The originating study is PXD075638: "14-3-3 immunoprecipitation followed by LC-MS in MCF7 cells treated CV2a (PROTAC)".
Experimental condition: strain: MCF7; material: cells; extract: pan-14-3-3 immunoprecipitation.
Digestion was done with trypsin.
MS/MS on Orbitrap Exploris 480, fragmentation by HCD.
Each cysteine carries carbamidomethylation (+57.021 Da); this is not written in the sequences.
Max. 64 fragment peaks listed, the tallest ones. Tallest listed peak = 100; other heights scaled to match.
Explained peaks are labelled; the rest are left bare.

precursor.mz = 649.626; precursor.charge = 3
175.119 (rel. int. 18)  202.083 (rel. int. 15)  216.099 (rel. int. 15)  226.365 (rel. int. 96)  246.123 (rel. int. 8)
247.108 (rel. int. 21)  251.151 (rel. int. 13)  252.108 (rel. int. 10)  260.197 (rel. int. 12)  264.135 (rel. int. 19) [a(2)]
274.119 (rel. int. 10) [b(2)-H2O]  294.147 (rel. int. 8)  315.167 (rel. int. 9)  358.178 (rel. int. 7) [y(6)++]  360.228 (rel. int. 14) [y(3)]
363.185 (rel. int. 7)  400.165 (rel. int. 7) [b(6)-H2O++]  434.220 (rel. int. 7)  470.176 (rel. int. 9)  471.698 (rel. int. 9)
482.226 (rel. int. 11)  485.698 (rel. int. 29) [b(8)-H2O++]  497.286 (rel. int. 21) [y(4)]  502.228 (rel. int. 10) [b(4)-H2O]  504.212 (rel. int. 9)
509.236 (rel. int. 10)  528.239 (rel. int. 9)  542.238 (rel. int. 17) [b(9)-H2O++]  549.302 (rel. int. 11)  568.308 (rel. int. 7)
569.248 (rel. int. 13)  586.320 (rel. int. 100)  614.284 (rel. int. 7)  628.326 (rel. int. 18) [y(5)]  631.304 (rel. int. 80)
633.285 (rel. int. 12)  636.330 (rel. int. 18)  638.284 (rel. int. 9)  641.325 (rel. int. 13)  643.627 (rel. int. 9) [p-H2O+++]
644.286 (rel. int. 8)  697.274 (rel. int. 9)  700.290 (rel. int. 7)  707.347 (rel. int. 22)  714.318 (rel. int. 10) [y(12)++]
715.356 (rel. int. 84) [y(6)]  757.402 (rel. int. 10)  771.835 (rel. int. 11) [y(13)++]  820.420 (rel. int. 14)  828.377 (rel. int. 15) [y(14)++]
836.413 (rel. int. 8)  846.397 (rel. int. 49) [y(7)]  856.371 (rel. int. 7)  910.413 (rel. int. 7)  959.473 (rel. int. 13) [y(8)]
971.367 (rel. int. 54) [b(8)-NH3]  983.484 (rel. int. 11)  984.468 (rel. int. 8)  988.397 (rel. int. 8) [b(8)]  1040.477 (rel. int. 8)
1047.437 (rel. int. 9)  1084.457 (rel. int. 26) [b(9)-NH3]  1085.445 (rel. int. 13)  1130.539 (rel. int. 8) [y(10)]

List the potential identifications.
  QYLDHCGNLMSMHNVK (confident, 99%)